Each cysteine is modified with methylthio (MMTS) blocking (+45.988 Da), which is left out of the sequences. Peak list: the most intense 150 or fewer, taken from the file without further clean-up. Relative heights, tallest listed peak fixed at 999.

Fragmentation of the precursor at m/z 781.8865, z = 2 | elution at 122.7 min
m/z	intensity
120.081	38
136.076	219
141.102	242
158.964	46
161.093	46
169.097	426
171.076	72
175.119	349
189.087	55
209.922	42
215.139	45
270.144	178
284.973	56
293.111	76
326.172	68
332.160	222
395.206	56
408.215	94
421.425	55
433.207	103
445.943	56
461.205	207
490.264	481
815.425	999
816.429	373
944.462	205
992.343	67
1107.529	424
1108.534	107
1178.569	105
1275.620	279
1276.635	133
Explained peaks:
mz,ion
136.08,Imm-Y
141.10,internal PA-28
161.09,a2
169.10,internal PA
171.08,b2-18
175.12,y1
189.09,b2
270.14,b3-18
293.11,internal YE
326.17,internal PLD
332.16,internal PAY
408.22,y7^2+
461.21,internal PAYE
490.26,y4
815.43,y7
816.43,y7 M+1
944.46,y8
1107.53,y9
1108.53,y9 M+1
1178.57,y10
1275.62,y11
Assignment: TSVPAYEPLDSLDR
Reliability: 0.99
Formula: C68H107N17O25; Precursor error: -2.5 ppm; Intensity explained: 88%; Bond coverage: 8 of 13; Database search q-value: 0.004; Source protein: RNA-binding protein 15 (RBM15, Q96T37); Position in protein: 603-616; Neutral mass: 1561.758 Da; Termini: one end was not made by the enzyme

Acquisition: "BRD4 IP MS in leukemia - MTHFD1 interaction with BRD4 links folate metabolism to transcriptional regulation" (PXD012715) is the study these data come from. Species: Homo sapiens. The enzyme used for digestion was trypsin. The fragmentation method was HCD, and the measurements were made on Q Exactive.